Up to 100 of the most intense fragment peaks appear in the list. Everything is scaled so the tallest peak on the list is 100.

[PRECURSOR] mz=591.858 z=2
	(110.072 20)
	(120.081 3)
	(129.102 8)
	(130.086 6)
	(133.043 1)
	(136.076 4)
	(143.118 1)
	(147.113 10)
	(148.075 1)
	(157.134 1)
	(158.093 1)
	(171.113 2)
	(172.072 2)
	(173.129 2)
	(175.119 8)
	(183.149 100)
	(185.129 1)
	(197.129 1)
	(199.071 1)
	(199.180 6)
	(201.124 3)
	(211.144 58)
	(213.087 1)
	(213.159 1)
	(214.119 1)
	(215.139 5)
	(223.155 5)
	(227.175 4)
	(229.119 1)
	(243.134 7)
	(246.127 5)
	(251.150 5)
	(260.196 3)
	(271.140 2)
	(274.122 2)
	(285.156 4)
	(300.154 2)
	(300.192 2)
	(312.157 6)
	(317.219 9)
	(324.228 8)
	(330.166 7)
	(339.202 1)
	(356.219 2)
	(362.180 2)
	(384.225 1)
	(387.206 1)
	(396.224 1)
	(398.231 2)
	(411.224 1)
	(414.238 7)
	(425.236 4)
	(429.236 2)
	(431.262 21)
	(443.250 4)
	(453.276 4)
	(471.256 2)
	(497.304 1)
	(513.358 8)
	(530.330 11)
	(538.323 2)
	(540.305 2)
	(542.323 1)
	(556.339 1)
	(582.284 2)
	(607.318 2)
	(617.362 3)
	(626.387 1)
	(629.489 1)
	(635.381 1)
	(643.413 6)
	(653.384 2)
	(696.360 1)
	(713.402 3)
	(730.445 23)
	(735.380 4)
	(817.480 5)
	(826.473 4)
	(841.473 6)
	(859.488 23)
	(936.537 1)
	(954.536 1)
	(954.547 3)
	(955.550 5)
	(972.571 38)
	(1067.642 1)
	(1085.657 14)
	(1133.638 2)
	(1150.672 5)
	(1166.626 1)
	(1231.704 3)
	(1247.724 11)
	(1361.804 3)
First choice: PLLESLVNGLK
ID confidence: 0.99
Molecular formula: C54H95N13O16 | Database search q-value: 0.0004 | Order not shown by the fragments: none
Identified fragments: y1+ (147.113) | y2+ (260.196) | y3+ (317.219) | y4+ (431.262) | y5+ (530.330) | y6+ (643.413) | y7+ (730.445) | y8+ (859.488) | y9+ (972.571) | y10+ (1085.657) | b2+ (211.144) | b3+ (324.228) | b4+ (453.276) | b5+ (540.305) | b6+ (653.384) | y1-H2O+ (129.102) | y1-NH3+ (130.086) | y3-NH3+ (300.192) | y4-NH3+ (414.238) | y6-NH3+ (626.387) | y8-H2O+ (841.473) | y9-NH3+ (955.550) | y10-H2O+ (1067.642) | b6-H2O+ (635.381) | a2+ (183.149) | int. GL-CO (143.118) | int. GL (171.113) | int. NG (172.072) | int. SL-CO (173.129) | int. LL-CO (199.180) | int. SL (201.124) | int. LV (213.159) | int. VN (214.119) | int. LE-CO (215.139) | int. LL (227.175) | int. LE (243.134) | int. VNG (271.140) | int. NGL (285.156) | int. LES-H2O (312.157) | int. LES (330.166) | int. LLE (356.219) | int. LVNG (384.225) | int. ESLV (429.236) | int. LLES (443.250)

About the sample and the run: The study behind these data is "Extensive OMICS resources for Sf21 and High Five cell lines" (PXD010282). The study's record names Spodoptera frugiperda and Trichoplusia ni. Recorded for this sample: strain: Sf21; material: cells; extract: tryptic peptides, high pH reversed-phase prefractionated; method: MaxQuant Andromeda peak list, HCD FTMS. Proteins were proteolysed with trypsin. The peak lists were processed by MaxQuant, which moves fragments of known charge to their 1+ m/z.